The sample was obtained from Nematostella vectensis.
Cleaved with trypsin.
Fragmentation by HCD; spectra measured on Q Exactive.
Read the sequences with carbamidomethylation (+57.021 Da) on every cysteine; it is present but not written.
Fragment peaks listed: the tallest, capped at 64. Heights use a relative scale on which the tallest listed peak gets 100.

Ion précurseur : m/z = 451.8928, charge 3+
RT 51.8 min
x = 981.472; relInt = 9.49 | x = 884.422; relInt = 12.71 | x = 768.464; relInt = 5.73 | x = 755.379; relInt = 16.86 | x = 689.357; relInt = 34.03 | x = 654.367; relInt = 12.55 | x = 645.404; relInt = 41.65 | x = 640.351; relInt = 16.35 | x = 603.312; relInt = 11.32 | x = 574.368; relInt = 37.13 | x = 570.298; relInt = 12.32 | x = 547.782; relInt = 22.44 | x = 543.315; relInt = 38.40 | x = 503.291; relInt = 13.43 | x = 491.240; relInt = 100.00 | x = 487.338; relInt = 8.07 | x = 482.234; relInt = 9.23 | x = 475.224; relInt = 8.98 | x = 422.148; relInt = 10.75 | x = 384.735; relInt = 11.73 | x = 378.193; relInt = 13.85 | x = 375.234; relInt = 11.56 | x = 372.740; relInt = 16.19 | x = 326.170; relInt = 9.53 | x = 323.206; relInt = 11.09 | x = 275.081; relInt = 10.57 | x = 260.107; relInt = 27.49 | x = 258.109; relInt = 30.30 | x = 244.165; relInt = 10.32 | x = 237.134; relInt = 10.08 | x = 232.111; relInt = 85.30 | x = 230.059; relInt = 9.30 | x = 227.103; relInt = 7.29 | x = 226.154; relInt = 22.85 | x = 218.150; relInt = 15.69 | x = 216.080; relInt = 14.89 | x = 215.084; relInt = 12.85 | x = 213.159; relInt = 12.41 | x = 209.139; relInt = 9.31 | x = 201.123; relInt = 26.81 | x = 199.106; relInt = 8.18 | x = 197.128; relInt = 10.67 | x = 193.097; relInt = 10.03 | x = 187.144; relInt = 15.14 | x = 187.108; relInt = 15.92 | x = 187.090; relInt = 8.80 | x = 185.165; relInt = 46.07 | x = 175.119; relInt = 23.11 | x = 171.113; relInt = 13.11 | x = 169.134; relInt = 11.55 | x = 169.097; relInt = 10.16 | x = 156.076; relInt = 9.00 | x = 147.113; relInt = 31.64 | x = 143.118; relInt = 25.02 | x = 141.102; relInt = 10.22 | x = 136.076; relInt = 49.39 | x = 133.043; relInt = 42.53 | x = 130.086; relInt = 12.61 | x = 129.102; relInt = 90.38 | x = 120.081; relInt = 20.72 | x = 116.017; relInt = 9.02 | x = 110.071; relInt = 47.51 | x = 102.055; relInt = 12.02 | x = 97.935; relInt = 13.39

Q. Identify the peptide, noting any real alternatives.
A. CVLPEDHQSLR [0.99]

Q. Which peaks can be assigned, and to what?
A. 491.24 y(8)++ | 232.11 a(2) | 110.07 H immonium | 133.04 a(1) | 260.11 b(2) | 175.12 y(1) | 547.78 y(9)++ | 755.38 y(6) | 640.35 y(5) | 378.19 y(6)++ | 503.29 y(4) | 884.42 y(7) | 102.06 E immonium | 375.23 y(3) | 981.47 y(8) | 482.23 y(8)-H2O++

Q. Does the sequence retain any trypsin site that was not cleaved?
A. No site was missed.